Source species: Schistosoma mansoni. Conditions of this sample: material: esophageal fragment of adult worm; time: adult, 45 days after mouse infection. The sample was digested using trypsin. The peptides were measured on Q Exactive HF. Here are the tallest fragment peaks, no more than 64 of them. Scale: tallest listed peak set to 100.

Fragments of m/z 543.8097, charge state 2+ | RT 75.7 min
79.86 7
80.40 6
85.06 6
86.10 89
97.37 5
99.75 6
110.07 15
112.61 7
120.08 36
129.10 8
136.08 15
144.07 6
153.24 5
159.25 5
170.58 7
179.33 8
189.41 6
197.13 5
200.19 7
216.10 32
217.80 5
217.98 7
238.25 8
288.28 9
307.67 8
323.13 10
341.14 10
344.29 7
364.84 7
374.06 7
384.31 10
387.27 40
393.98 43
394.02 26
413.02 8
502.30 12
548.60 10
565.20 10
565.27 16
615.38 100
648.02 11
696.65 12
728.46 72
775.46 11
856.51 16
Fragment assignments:
m/z 86.10: imm(L/I)
m/z 144.07: b1
m/z 216.10: internal-SQ
m/z 341.14: b3-H2O
m/z 387.27: y3
m/z 502.30: y4
m/z 615.38: y5
m/z 728.46: y6
Best match: (ac)-TSQILDLVR 99%
Modifications: acetylation on the N-terminus; Chemical formula: C47H83N13O16; Monoisotopic mass: 1085.6081 Da; Mass error: -3.0 ppm; Bond coverage: 5 of 8; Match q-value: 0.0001; From protein: Translation initiation factor eIF2B subunit alpha (A0A3Q0KIJ4); Organism: Schistosoma mansoni; Precursor neutral mass: 1085.605 Da; Residues the ladder does not order: S2-Q3, L7-R9